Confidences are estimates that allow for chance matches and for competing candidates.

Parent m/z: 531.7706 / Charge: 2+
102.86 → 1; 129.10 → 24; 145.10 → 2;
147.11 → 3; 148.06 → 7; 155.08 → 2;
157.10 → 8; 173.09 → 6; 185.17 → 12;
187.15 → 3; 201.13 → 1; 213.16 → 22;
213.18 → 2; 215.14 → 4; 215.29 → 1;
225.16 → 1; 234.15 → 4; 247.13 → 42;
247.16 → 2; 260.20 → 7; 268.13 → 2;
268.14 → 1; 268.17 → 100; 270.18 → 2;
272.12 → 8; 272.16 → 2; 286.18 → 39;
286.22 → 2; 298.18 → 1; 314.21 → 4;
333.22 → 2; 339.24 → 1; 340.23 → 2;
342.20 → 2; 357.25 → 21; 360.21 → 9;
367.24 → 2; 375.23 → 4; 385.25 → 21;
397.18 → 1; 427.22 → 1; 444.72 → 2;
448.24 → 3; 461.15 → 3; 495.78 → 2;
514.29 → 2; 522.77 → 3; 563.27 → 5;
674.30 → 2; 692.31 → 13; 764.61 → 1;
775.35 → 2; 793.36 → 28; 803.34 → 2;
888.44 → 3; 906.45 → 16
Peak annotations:
147.11,y1
234.15,y2
333.22,y3
448.24,y4
563.27,y5
692.31,y6
793.36,y7
397.18,y7^2
906.45,y8
157.10,b2
270.18,b3
674.30,y6-H2O
775.35,y7-H2O
888.44,y8-H2O
444.72,y8-H2O^2
129.10,a2
522.77,precursor-H2O^2
314.21,internal-VLT
461.15,internal-TEDD
First choice: GVLTEDDVSK (0.99)
Modified residues: none
Chemical formula: C44H75N11O19
Calculated mass: 1061.5241 Da
Backbone bonds with an ion: 8 of 9
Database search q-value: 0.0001
Precursor neutral mass: 1061.527 Da
Residues whose order the peaks leave open: G1-V2

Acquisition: Species in the dataset: Nitratidesulfovibrio vulgaris str. Hildenborough and Methanococcus maripaludis S2. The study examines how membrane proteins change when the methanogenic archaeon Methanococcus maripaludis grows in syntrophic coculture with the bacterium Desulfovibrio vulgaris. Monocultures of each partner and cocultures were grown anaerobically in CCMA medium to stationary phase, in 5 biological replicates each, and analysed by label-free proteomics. The sample: treatment: monoculture; material: whole cells; medium: CCMA medium, anaerobic, 37 °C; time: stationary phase. Peptides were generated by digestion with trypsin. Fragmentation was carried out by HCD, with Orbitrap Exploris 480 as the instrument.